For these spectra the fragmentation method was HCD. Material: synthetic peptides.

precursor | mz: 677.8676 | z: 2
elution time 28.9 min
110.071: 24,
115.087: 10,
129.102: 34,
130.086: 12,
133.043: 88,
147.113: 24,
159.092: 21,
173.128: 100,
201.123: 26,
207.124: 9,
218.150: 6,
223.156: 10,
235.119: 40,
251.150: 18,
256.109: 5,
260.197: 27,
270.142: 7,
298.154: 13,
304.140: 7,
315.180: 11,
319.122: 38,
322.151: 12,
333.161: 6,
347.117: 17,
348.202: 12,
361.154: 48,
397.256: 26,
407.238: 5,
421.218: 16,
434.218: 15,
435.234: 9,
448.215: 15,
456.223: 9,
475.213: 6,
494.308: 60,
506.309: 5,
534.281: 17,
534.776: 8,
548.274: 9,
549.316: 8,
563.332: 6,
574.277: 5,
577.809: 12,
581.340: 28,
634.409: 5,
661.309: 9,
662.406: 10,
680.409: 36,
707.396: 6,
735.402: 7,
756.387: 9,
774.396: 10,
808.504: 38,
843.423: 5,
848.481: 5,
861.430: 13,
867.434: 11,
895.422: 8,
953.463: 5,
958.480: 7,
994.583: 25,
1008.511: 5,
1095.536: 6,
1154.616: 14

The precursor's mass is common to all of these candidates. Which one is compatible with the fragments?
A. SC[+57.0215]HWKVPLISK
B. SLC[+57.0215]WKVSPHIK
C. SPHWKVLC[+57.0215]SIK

Answer: B

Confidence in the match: 99%
Peaks accounted for: 173.13 -> a2; 133.04 -> C(cam) immonium; 494.31 -> y4; 361.15 -> b3; 235.12 -> internal-PH; 319.12 -> internal-C[+57.0215]W-CO; 808.50 -> y7; 680.41 -> y6; 129.10 -> y1-H2O; 581.34 -> y5; 260.20 -> y2; 201.12 -> b2; 397.26 -> y3; 994.58 -> y8; 110.07 -> H immonium; 147.11 -> y1; 159.09 -> W immonium; 251.15 -> internal-HI; 347.12 -> internal-C[+57.0215]W; 421.22 -> internal-VSPH; 1154.62 -> y9; 861.43 -> b7; 322.15 -> internal-SPH; 130.09 -> y1-NH3; 348.20 -> internal-PHI; 577.81 -> y9^2; 315.18 -> internal-WK; 774.40 -> b6; 223.16 -> internal-HI-CO; 756.39 -> b6-H2O; 548.27 -> b9^2; 207.12 -> internal-PH-CO; 435.23 -> internal-SPHI; 304.14 -> internal-SPH-H2O; 958.48 -> b8; 475.21 -> internal-C[+57.0215]WK; 563.33 -> y5-H2O; 1095.54 -> b9; 333.16 -> a3; 574.28 -> internal-C[+57.0215]WKV; 843.42 -> b7-H2O